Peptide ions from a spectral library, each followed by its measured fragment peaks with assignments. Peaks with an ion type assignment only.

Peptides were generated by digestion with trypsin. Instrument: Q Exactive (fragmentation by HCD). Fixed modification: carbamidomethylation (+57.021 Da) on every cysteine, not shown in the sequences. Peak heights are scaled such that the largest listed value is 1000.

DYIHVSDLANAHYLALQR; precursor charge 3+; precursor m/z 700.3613
158.092, int 55 y1-NH3
175.119, int 291 y1
209.103, int 87 internal-AH
209.139, int 477 internal-HV-CO
223.155, int 65 internal-IH-CO
237.134, int 384 internal-HV
251.102, int 808 a2
251.150, int 221 internal-IH
273.134, int 73 internal-HY-CO
279.097, int 484 b2
286.150, int 89 y2-NH3
301.129, int 93 internal-HY
302.134, int 128 internal-VSD
303.177, int 113 y2
316.150, int 121 internal-SDL
350.218, int 70 internal-IHV
387.186, int 74 internal-SDLA
414.214, int 61 internal-YIH
416.260, int 160 y3
439.193, int 122 internal-HVSD
450.755, int 328 y7^2+
487.298, int 374 y4
501.247, int 133 a4
529.240, int 490 b4
543.296, int 80 y9^2+
569.969, int 338 y15^3+
578.814, int 91 y10^2+
600.314, int 62 a5
600.382, int 777 y5
628.308, int 203 b5
635.356, int 183 y11^2+
668.817, int 80 b12^2+
692.869, int 56 y12^2+
727.873, int 87 y13-NH3^2+
736.385, int 437 y13^2+
763.445, int 1000 y6
777.407, int 92 y14-NH3^2+
785.919, int 310 y14^2+
830.367, int 191 b7
854.448, int 232 y15^2+
900.504, int 517 y7
943.452, int 130 b8
971.540, int 184 y8
1014.487, int 121 b9
1085.586, int 213 y9
1128.532, int 104 b10
1156.621, int 166 y10
1199.566, int 149 b11
1269.706, int 60 y11
1471.762, int 179 y13
Probability: 99%

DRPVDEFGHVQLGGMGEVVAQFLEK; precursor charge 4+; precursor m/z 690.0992
200.103, int 157 internal-AQ
201.123, int 178 internal-EV-CO
211.107, int 84 internal-EV-H2O
228.134, int 181 internal-VQ
229.118, int 99 internal-EV
233.164, int 147 internal-FL-CO
255.108, int 72 b2-NH3
258.144, int 208 y2-H2O
261.159, int 94 internal-FL
272.135, int 91 b2
276.155, int 154 y2
286.139, int 115 internal-GEV
299.171, int 142 internal-QLG
347.170, int 211 internal-AQF
389.239, int 199 y3
527.240, int 372 b9^2+
536.308, int 268 y4
576.774, int 200 b10^2+
583.282, int 210 b5
640.804, int 565 b11^2+
647.338, int 101 y5-NH3
664.365, int 252 y5
697.347, int 332 b12^2+
712.321, int 104 b6
725.857, int 171 b13^2+
735.402, int 1000 y6
754.366, int 729 b14^2+
754.868, int 769 b14^2+ isotope
819.887, int 202 b15^2+
834.470, int 730 y7
848.397, int 338 b16^2+
859.389, int 73 b7
912.919, int 682 b17^2+
913.420, int 931 b17^2+ isotope
916.415, int 145 b8
933.539, int 190 y8
962.453, int 182 b18^2+
1053.470, int 145 b9
1124.550, int 98 a10
1152.542, int 228 b10
1280.598, int 95 b11
Probability: 99%

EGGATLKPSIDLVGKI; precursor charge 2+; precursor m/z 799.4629
169.061, int 49 b2-H2O
186.124, int 1000 internal-GK
242.186, int 89 y2-H2O
243.170, int 47 y2-NH3
244.093, int 77 b3
260.197, int 274 y2
285.192, int 92 internal-VGK
287.135, int 72 a4
297.119, int 73 b4-H2O
315.130, int 80 b4
317.218, int 552 y3
398.167, int 306 b5-H2O
413.203, int 158 internal-PSID
416.177, int 118 b5
416.286, int 136 y4
501.267, int 76 a6
511.251, int 280 b6-H2O
526.287, int 172 internal-PSIDL
529.262, int 127 b6
529.371, int 94 y5
535.280, int 80 b11^2+
625.355, int 142 internal-PSIDLV
644.399, int 42 y6
657.356, int 108 b7
790.456, int 137 precursor-H2O^2+
923.557, int 42 y9-H2O
941.567, int 494 y9
1051.542, int 57 b11-H2O
1069.551, int 262 b11
1069.663, int 163 y10
1164.627, int 58 b12-H2O
1182.635, int 177 b12
1182.749, int 65 y11
1263.694, int 74 b13-H2O
1281.708, int 235 b13
1283.802, int 48 y12
1338.726, int 110 b14
Probability: 99%

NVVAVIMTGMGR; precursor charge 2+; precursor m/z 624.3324
87.056, int 37 a1
104.053, int 31 Imm-M
112.087, int 21 Imm-R-NH3
143.118, int 66 internal-VA-CO
158.092, int 24 y1-NH3
171.112, int 101 internal-VA
171.149, int 20 internal-VV-CO
175.119, int 83 y1
185.165, int 37 internal-VI-CO
186.123, int 1000 a2
199.144, int 21 internal-VV
213.159, int 26 internal-VI
214.118, int 674 b2
215.114, int 22 y2-NH3
232.140, int 27 y2
270.181, int 76 internal-VVA
284.196, int 30 internal-AVI
285.191, int 22 a3
290.116, int 17 internal-MTG
295.176, int 27 b3-H2O
296.160, int 38 b3-NH3
313.186, int 295 b3
367.197, int 28 b4-NH3
384.223, int 193 b4
420.201, int 91 y4
483.292, int 42 b5
504.223, int 18 y5-NH3
521.249, int 115 y5
635.263, int 19 y6-NH3
652.289, int 232 y6
765.373, int 346 y7
864.441, int 247 y8
935.479, int 424 y9
1034.547, int 406 y10
Probability: 99%